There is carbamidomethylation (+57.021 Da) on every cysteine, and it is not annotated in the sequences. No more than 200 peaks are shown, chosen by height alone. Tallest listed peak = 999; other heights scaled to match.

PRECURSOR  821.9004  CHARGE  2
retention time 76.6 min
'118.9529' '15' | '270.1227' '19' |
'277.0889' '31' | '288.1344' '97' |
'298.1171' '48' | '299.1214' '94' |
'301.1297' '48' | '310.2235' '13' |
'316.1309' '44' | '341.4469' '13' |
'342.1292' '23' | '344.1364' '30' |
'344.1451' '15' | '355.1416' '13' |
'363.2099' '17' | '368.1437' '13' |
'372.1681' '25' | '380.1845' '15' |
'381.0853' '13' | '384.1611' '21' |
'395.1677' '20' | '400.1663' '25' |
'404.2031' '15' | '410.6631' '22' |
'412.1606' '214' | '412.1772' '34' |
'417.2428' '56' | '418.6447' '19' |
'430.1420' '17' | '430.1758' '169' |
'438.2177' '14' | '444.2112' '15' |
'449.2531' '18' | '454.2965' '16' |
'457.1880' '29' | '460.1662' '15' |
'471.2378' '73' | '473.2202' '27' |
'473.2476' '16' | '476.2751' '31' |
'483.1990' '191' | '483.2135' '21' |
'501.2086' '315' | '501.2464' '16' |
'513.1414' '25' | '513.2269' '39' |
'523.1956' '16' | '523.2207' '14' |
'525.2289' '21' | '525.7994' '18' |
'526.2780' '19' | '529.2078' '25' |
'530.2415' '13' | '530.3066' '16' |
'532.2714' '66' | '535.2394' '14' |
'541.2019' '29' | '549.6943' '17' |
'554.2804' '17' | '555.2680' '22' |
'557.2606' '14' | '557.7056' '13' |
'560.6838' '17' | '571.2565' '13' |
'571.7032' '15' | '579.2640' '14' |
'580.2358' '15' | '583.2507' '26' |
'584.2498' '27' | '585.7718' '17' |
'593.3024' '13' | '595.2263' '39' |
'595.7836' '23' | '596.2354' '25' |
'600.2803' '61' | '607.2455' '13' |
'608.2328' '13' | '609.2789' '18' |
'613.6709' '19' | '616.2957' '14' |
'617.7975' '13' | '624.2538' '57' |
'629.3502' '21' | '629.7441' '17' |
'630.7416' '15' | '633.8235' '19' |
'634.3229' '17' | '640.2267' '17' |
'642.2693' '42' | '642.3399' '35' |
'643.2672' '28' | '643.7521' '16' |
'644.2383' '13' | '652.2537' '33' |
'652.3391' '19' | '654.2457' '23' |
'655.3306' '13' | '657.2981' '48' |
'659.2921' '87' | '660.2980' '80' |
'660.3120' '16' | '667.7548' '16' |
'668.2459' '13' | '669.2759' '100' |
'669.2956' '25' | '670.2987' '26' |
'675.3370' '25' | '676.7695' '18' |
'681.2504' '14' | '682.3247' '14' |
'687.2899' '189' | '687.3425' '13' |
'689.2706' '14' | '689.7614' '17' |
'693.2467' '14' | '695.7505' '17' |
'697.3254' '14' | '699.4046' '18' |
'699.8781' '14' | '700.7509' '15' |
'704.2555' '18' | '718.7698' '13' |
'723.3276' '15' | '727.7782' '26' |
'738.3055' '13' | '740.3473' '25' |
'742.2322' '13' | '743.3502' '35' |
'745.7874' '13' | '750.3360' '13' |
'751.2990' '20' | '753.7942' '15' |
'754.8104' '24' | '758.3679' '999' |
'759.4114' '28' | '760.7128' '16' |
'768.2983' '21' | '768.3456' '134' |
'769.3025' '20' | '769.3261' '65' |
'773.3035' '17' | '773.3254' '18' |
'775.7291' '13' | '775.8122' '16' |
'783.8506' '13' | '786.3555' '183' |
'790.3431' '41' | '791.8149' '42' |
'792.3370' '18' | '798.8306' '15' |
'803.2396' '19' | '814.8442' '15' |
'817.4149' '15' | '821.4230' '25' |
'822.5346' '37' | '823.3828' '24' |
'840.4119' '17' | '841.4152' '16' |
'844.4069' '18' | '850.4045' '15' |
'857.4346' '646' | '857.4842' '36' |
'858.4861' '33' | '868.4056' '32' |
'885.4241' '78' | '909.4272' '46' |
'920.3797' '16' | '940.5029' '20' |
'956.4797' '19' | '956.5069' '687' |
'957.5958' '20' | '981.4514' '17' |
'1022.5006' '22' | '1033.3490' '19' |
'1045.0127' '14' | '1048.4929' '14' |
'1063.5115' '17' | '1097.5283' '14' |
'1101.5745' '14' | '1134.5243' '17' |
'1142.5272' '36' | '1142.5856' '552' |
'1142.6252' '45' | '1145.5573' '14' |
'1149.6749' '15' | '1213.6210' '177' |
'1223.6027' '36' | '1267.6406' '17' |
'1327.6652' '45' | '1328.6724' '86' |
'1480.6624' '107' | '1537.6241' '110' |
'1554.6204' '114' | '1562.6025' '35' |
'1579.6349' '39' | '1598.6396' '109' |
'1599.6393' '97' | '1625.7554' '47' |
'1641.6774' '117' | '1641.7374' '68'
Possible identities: {"EWNAWVVPEDEIR": "99%"}
Mods: none; Elemental formula: C75H107N19O23; Calculated monoisotopic mass: 1641.7787 Da; Precursor error: +4.6 ppm; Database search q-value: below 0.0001; Protein match: Complement C4B (Chido/Rodgers blood group) (c4b, A0A8D0CMF4); Protein positions: 1086-1098
Annotated peaks: 758.3679 is y6, 956.5069 is y8, 857.4346 is y7, 1142.5856 is y9, 501.2086 is b4, 412.1606 is b3-H2O, 483.1990 is b4-H2O, 687.2899 is b5, 786.3555 is b6, 1213.6210 is y10, 430.1758 is b3, 768.3456 is b6-H2O, 669.2759 is b5-H2O, 288.1344 is a2, 659.2921 is a5, 885.4241 is b7, 471.2378 is int(NAWV), 532.2714 is y4, 769.3261 is b6-NH3, 417.2428 is y3, 298.1171 is b2-H2O, 301.1297 is int(WN), 1327.6652 is y11, 316.1309 is b2, 868.4056 is b7-NH3, 372.1681 is int(WNA), 342.1292 is int(PED), 840.4119 is y7-NH3, 841.4152 is y7-NH3 isotope, 655.3306 is y11-H2O++

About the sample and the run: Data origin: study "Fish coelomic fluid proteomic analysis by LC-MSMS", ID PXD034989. Protein digestion was performed with trypsin. Note that the instrument was timsTOF Pro.